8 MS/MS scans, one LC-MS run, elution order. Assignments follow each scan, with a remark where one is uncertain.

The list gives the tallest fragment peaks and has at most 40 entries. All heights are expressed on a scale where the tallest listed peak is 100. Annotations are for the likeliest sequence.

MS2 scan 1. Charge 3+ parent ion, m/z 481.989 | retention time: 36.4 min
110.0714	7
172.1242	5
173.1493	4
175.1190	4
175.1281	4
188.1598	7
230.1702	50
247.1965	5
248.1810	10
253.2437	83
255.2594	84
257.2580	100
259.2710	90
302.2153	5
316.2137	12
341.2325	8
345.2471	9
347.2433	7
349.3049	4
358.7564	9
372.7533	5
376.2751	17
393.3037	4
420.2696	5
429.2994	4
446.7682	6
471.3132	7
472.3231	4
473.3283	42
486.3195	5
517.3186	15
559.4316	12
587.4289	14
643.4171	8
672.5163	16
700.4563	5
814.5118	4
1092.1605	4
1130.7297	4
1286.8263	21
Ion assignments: intact tag at 230.1702, y2 at 473.3283, y1 at 376.2751, a2 at 672.5163, b1 at 587.4289, a1 at 559.4316, b5++ at 486.3195, y6-H2O++ at 420.2696
Proposed peptide: (tmt)-K(tmt)IPSSPK(tmt) - uncertain

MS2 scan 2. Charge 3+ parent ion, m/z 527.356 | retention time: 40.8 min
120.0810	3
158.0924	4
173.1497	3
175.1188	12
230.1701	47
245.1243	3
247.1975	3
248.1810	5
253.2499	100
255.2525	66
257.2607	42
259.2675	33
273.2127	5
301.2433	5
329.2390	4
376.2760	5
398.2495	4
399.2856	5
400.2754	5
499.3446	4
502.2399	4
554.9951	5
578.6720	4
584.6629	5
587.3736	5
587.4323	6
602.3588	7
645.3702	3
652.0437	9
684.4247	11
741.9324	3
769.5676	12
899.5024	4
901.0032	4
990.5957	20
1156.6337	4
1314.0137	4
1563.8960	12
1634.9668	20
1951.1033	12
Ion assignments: intact tag at 230.1701, a3 at 769.5676, y5 at 684.4247, b1 at 587.4323, y1 at 376.2760, b3++ at 399.2856, y4 at 587.3736
Proposed peptide: (tmt)-K(tmt)PLVPGGPK(tmt) - favoured

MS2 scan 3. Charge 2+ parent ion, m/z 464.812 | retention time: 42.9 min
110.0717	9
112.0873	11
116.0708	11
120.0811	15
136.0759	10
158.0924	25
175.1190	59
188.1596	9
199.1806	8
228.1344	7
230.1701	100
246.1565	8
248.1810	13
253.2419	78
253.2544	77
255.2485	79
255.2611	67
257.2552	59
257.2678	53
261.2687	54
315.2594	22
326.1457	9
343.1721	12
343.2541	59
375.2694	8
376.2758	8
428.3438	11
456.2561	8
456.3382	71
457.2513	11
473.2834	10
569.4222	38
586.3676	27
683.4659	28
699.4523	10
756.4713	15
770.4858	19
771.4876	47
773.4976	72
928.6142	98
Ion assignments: intact tag at 230.1701, precursor at 928.6142, b2 at 456.3382, b1 at 343.2541, y1 at 175.1190, b5 at 683.4659, y6 at 586.3676, y1-NH3 at 158.0924, a1 at 315.2594, a2 at 428.3438, imm R-NH3 at 112.0873, y5 at 473.2834, y5-NH3 at 456.2561, y2 at 246.1565, int(IGG) at 228.1344
Proposed peptide: (tmt)-IIGGIAR - outside chance

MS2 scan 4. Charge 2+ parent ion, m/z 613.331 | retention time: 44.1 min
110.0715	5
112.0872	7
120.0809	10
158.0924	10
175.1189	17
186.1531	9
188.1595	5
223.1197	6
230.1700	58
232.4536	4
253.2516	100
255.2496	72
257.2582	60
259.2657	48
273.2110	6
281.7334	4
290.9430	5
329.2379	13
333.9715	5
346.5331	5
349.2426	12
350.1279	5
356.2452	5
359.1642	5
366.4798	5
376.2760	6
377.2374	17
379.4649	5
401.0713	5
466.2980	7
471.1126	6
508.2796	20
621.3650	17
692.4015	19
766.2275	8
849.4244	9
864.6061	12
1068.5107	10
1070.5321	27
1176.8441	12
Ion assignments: intact tag at 230.1700, b2 at 508.2796, b4 at 692.4015, y1 at 175.1189, b1 at 377.2374, b3 at 621.3650, a1 at 349.2426, imm F at 120.0809, y1-NH3 at 158.0924, y8 at 849.4244, imm R-NH3 at 112.0872, y3-NH3 at 359.1642
Proposed peptide: (tmt)-FMIAASNSR - favoured

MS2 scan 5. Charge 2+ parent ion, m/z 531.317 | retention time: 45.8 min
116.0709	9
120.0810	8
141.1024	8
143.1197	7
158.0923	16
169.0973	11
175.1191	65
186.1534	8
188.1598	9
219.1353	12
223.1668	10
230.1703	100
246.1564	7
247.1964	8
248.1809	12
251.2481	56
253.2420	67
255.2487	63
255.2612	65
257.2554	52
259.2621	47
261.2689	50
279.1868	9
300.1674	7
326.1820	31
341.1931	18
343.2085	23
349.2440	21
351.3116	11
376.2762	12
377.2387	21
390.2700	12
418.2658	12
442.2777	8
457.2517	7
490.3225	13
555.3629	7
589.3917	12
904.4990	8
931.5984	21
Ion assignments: nothing assigned
Proposed peptide: unassigned

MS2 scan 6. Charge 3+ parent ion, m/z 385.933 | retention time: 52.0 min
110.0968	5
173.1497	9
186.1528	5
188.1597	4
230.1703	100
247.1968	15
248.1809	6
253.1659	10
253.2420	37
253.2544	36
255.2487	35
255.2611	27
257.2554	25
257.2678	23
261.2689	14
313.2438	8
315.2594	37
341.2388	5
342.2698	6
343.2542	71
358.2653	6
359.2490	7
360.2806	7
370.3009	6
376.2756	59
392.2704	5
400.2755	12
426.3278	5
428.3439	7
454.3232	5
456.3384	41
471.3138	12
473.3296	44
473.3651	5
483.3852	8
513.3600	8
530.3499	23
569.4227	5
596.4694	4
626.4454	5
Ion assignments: intact tag at 230.1703, b1 at 343.2542, y1 at 376.2756, y2 at 473.3296, b2 at 456.3384, a1 at 315.2594, y3 at 530.3499, b3 at 513.3600, a2 at 428.3439, y1-NH3 at 359.2490, y1-H2O at 358.2653, b4 at 626.4454
Proposed peptide: (tmt)-ILGLGPK(tmt) - probable
Cleavages seen: 6 of 6 | Protein: DIS3-like exonuclease 2 (KIW84_022421, A0A9D5B6M3) | Taxon: Pisum sativum

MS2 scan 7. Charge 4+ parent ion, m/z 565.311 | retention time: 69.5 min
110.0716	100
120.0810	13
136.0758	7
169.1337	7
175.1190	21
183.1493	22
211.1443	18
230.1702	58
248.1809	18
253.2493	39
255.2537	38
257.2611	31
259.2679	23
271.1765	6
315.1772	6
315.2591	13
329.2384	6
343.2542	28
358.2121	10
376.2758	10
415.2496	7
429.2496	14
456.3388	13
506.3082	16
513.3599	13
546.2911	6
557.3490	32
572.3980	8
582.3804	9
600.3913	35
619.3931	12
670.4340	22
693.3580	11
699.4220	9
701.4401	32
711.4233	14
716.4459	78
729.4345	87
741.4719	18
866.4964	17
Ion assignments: nothing assigned
Proposed peptide: not identified
Part of the spectrum fits: (tmt)-ILGSEHLPIFALR [z=3] - y1 at 175.1190, b2 at 456.3388, y4 at 506.3082, b3 at 513.3599, b4 at 600.3913, y5 at 619.3931, y6 at 716.4459, b5 at 729.4345, b6 at 866.4964

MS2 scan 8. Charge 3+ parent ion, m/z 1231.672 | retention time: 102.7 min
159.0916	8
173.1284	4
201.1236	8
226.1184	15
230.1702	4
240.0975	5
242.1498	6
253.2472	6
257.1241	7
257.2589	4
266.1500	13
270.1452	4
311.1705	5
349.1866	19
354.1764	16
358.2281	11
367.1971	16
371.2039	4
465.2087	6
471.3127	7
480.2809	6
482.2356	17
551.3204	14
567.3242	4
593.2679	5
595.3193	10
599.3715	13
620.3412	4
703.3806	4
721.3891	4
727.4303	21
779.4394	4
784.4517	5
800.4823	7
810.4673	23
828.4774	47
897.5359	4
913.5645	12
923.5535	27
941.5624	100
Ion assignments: b6 at 941.5624, b5 at 828.4774, b6-H2O at 923.5535, b5-H2O at 810.4673, b4 at 727.4303, int(QPQQ) at 482.2356, int(QPQ) at 354.1764, int(PPAT) at 367.1971, int(QP) at 226.1184, int(PPATLA) at 551.3204, b3 at 599.3715, int(PPA) at 266.1500, a6 at 913.5645, b1 at 358.2281, int(PQQQI) at 595.3193, int(SL) at 201.1236, imm W at 159.0916, b2 at 471.3127, a5 at 800.4823, int(QQ) at 257.1241, int(LQ) at 242.1498, int(PPATL) at 480.2809, int(SL-CO) at 173.1284, intact tag at 230.1702, int(PAT) at 270.1452
Proposed peptide: (tmt)-QLQQTLPPATLASTWSSLQPQQQIALQSILSS - uncertain

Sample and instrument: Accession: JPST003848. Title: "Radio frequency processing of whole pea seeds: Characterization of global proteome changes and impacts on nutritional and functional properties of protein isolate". Sampled organism(s): Lathyrus oleraceus subsp. oleraceus. Protein isolate from pea seeds, TMT labelling, fractionation into 8 fractions per plex, LC-MS/MS on Q Exactive. The protease used was trypsin. The mass spectrometer was Q Exactive.